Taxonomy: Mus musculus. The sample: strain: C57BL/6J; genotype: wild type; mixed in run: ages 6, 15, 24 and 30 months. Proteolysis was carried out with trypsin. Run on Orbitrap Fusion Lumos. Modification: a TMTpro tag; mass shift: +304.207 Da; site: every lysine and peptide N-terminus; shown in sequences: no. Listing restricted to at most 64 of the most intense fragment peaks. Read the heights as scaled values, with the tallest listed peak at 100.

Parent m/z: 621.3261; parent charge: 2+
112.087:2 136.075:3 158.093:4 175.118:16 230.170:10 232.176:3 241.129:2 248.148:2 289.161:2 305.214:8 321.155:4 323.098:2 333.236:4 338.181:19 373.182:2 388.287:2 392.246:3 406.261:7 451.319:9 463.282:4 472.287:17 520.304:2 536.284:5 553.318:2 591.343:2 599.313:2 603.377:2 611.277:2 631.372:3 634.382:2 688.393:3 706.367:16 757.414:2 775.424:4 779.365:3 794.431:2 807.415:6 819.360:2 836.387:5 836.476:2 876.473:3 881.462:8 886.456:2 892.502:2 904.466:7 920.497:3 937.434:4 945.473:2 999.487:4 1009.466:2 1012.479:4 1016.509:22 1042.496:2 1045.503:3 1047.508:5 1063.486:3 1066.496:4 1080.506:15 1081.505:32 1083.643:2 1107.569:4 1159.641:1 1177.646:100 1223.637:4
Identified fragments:
338.181,y2
175.118,y1
305.214,tag ion
904.466,b7
406.261,b1
836.387,y8
158.093,y1-NH3
775.424,b6
463.282,b2
321.155,y2-NH3
779.365,y7
631.372,b4
688.393,b5
136.075,immonium Y
876.473,a7
112.087,immonium R-NH3
819.360,y8-NH3
611.277,y5
757.414,b6-H2O
603.377,a4
886.456,b7-H2O
Candidate: TGPAGSEYR
Confidence in the match: 0.99
Lower-ranked matches: none
PTMs: only the fixed ones | Molecular formula: C47[13C]7H85N13[15N]2O18 | Calculated mass: 1240.6373 Da | Error: +0.3 ppm | Bonds covered: 7 of 8 | Order not fixed by the main ion series: P3-A4